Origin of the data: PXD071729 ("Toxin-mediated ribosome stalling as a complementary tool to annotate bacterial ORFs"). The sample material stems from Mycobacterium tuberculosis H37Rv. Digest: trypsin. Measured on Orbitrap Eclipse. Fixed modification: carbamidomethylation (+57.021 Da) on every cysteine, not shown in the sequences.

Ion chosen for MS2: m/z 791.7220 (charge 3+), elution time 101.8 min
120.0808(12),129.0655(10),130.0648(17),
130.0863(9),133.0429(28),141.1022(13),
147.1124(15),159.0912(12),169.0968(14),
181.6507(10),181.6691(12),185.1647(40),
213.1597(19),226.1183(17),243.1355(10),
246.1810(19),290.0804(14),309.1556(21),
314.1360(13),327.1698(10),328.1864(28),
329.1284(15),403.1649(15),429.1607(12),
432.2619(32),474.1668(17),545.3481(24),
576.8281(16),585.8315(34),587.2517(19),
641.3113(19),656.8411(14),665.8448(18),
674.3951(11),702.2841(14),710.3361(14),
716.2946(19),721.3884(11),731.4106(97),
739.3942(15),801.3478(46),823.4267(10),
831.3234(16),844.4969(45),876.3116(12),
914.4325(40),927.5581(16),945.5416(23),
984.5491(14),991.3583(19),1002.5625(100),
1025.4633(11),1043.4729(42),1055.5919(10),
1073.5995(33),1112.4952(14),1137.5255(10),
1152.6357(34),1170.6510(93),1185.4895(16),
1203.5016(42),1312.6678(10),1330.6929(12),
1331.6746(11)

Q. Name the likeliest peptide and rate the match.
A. IVDPDTCIECPAGTIGEIWVK 0.99

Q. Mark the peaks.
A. y1 at 147.1124, y2 at 246.1810, y3 at 432.2619, y4 at 545.3481, y5 at 674.3951, y6 at 731.4106, y7 at 844.4969, y8 at 945.5416, y9 at 1002.5625, y10 at 1073.5995, y11 at 1170.6510, y11^2+ at 585.8315, y12 at 1330.6929, y12^2+ at 665.8448, b2 at 213.1597, b3 at 328.1864, b6 at 641.3113, b7 at 801.3478, b8 at 914.4325, b9 at 1043.4729, b10 at 1203.5016, y1-NH3 at 130.0863, y9-H2O at 984.5491, y10-H2O at 1055.5919, y11-H2O at 1152.6357, y11-H2O^2+ at 576.8281, y12-H2O at 1312.6678, y12-H2O^2+ at 656.8411, b9-H2O at 1025.4633, b10-H2O at 1185.4895, a2 at 185.1647, internal AG at 129.0655, internal PA-CO at 141.1022, internal PA at 169.0968, internal PAG at 226.1183, internal IE at 243.1355, internal EC at 290.0804, internal PDT at 314.1360, internal CPA at 329.1284, internal CIE at 403.1649, internal DPDT at 429.1607, internal PDTC at 474.1668, internal PDTCI at 587.2517, internal PDTCIE at 716.2946, imm(C(cam)) at 133.0429, imm(W) at 159.0912

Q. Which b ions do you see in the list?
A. b2, b3, b6, b7, b8, b9 and b10.

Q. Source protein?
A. Putative fatty-acid--CoA ligase FadD21 (fadD21, P9WQ49), residues 385 to 405.

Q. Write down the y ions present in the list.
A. y1, y2, y3, y4, y5, y6, y7, y8, y9, y10, y11 and y12.

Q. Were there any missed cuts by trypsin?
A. There are none.